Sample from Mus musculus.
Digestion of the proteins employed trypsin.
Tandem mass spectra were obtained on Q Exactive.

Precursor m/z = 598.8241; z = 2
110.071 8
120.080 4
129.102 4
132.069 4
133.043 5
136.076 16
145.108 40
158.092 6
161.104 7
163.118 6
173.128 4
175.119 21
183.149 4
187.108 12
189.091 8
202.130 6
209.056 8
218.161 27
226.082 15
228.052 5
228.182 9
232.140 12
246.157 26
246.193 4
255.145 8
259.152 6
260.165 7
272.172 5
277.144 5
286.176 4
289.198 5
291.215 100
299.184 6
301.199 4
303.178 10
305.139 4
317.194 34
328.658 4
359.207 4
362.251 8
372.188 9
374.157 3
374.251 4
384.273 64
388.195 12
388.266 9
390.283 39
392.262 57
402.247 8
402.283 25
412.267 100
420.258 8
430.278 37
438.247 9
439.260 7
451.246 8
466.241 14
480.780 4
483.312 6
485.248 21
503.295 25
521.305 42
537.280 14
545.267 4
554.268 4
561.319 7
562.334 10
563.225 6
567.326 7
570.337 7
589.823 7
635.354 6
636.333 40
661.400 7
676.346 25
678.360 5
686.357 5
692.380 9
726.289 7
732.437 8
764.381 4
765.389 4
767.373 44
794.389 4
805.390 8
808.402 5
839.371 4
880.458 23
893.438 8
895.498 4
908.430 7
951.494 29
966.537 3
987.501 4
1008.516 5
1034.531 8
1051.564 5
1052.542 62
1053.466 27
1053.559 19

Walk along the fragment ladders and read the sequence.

From precursor m/z 598.8241 and charge 2+, the neutral mass comes to 1195.634 Da.

y-ion ladder, read starting at the C-terminus, from H2O plus a proton (19.018):
y1 291.215: +272.197 = K(+144.10)
y2 392.262: +101.047 = T
y3 521.305: +129.043 = E
y4 636.333: +115.028 = D
y5 767.373: +131.040 = M
y6 880.458: +113.085 = L/I
y7 951.494: +71.036 = A
From the last y ion to the whole peptide (MH+): 245.15 = T with the terminal +144.10

b-ion series, N-terminus onward, starting at 1.007 (a proton):
b1 246.157: +245.150 = T with the terminal +144.10
b2 317.194: +71.037 = A
b3 430.278: +113.084 = L/I
b4 561.319: +131.041 = M
b5 676.346: +115.027 = D
b6 805.390: +129.044 = E
(MH+ - H2O) less the final b ion: 373.24 = a gap that may be K(+144.10) + T (this step gives no order)

Calculated mass 1195.636 Da; matched peptide (itraq4)-TALMDETK(itraq4). Caveat: nothing in these steps tells L from I.

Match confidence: 99%
Annotation:
- intact tag, 145.108
- a1, 218.161
- b1, 246.157
- a2, 289.198
- y1, 291.215
- b2-H2O, 299.184
- b2, 317.194
- y2-H2O, 374.251
- y2, 392.262
- a3, 402.283
- b3-H2O, 412.267
- b3, 430.278
- y3-H2O, 503.295
- y3, 521.305
- b4, 561.319
- precursor-H2O²⁺, 589.823
- y4, 636.333
- b5, 676.346
- y5, 767.373
- b6, 805.390
- y6, 880.458
- y7, 951.494